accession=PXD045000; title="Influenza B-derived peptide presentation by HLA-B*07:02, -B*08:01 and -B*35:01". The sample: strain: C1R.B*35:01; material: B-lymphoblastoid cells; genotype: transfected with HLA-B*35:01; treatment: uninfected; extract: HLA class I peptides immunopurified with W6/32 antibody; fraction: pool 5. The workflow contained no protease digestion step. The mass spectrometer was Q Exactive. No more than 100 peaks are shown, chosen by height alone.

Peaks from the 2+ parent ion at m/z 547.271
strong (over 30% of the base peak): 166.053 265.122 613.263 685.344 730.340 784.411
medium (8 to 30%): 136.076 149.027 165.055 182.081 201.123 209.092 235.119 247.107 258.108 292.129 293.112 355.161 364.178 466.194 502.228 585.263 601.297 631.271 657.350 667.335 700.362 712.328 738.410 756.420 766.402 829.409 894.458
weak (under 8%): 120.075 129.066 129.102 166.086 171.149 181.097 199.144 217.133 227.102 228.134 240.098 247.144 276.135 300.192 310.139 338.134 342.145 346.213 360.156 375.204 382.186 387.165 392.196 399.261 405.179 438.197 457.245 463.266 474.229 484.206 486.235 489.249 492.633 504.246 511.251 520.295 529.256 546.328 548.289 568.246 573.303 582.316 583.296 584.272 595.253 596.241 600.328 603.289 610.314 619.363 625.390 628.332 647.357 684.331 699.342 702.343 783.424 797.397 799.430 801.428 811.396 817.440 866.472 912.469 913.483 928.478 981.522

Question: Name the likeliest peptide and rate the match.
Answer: EPEQFVVVM[Oxidation]
Assignment confidence: confident, 99%
Runners-up: none in contention

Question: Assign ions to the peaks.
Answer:
m/z 166.053: y1
m/z 613.263: b5-H2O
m/z 265.122: y2
m/z 730.340: b6
m/z 466.194: b4-H2O
m/z 355.161: internal PEQ
m/z 712.328: b6-H2O
m/z 829.409: b7
m/z 601.297: internal PEQFV
m/z 201.123: y2-CH4SO
m/z 631.271: b5
m/z 700.362: internal PEQFVV
m/z 502.228: internal PEQF
m/z 209.092: b2-H2O
m/z 702.343: a6
m/z 338.134: b3-H2O
m/z 811.396: b7-H2O
m/z 227.102: b2
m/z 504.246: internal EQFV
m/z 484.206: b4
m/z 405.179: internal EQF
m/z 546.328: y5-CH4SO
m/z 375.204: internal QFV
m/z 387.165: internal EQF-H2O
m/z 346.213: internal FVV
m/z 300.192: y3-CH4SO
m/z 928.478: b8
m/z 399.261: y4-CH4SO
Further peaks fit a co-eluting peptide: HPFFVGVQY (2+), giving y1 182.081, b2 235.119, y2 310.139, b3 382.186, b4 529.256, b6 685.344, b7 784.411, b8 912.469